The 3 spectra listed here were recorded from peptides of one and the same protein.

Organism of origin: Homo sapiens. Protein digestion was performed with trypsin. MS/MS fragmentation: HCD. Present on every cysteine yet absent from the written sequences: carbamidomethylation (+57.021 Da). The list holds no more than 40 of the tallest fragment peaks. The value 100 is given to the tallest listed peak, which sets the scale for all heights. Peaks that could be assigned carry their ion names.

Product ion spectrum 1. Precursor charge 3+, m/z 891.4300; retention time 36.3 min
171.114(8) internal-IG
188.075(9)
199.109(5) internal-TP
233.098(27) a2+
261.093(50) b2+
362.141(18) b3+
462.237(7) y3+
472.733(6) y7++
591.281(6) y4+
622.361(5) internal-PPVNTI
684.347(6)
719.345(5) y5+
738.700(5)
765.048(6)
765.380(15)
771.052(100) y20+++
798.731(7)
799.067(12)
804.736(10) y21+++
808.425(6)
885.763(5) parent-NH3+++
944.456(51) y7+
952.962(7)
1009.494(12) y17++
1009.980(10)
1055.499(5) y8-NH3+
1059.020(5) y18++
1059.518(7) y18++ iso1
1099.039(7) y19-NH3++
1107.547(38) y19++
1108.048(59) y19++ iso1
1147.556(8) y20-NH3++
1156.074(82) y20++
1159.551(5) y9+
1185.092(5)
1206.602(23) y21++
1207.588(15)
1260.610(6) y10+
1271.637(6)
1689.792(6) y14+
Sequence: METPPVNTIGEKDTSQPQQEWEK
Estimated probability: 0.99

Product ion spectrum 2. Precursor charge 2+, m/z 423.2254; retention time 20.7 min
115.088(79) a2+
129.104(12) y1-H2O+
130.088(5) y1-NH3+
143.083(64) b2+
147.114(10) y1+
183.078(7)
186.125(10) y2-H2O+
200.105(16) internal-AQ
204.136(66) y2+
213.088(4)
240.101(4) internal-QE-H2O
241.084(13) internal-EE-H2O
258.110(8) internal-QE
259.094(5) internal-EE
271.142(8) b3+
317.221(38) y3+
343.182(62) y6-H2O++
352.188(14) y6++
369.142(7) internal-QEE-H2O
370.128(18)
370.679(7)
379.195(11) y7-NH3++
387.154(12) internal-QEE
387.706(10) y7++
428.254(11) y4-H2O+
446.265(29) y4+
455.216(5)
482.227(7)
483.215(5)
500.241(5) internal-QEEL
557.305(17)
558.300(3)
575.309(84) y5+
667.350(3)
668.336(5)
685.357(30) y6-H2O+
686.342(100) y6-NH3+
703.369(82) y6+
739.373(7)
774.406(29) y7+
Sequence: AAQEELGK
Estimated probability: 0.99

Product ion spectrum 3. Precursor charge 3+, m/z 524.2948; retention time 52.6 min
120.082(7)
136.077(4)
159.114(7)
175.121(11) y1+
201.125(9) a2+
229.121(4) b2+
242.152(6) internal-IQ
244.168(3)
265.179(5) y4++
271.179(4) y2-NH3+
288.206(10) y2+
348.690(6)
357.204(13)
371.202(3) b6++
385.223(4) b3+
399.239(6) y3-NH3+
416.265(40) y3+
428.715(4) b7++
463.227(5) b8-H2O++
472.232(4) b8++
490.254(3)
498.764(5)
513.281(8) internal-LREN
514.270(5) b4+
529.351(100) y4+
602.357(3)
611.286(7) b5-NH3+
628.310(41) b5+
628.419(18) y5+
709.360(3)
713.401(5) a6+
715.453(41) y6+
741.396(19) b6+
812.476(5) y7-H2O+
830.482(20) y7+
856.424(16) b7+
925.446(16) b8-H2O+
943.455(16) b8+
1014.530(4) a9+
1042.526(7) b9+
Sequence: N(deam)LRENLDSVIQIR
Estimated probability: 0.98

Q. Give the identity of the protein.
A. FK506-binding protein-like (FKBPL, Q9UIM3).

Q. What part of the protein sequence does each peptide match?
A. METPPVNTIGEKDTSQPQQEWEK (1-23), NLRENLDSVIQIR (24-36), AAQEELGK (321-328).

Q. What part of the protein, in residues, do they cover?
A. Sequence coverage is 13% (44 of 349 residues).